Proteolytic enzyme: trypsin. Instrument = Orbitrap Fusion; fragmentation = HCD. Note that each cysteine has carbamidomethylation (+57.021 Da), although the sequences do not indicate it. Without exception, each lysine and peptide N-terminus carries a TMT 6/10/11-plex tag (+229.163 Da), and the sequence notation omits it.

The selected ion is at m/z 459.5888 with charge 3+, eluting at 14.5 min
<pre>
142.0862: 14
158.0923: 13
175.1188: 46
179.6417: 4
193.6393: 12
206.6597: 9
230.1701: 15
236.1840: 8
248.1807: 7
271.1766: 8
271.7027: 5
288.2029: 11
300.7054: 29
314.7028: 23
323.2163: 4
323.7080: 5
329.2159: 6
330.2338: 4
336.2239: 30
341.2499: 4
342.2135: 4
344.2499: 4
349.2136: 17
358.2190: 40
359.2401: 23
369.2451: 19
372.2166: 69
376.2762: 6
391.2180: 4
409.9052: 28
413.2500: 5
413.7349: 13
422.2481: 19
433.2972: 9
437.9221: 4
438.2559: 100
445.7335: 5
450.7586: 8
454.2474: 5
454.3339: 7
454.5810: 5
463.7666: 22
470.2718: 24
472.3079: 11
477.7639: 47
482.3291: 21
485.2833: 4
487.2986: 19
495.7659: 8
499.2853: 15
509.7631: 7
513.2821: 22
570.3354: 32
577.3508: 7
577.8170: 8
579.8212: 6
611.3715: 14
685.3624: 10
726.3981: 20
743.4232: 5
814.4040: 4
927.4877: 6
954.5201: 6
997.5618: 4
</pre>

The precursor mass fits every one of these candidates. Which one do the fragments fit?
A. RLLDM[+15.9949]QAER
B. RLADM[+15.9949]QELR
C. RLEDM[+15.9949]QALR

Answer: C

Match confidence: near certain, 99%
Interpreted peaks: y1-NH3 = 158.0923; y1 = 175.1188; b1++ = 193.6393; cleaved tag = 230.1701; y2-NH3 = 271.1766; y2 = 288.2029; b3++ = 314.7028; y3-NH3 = 342.2135; y3 = 359.2401; b4++ = 372.2166; p-CH4SO+++ = 438.2559; b5++ = 445.7335; y4-NH3 = 470.2718; b2-NH3 = 482.3291; y4 = 487.2986; b6++ = 509.7631; y5-CH4SO = 570.3354; b3-NH3 = 611.3715; y6-CH4SO = 685.3624; b4-NH3 = 726.3981; b4 = 743.4232; y7-CH4SO = 814.4040; y8-CH4SO = 927.4877; b6-CH4SO = 954.5201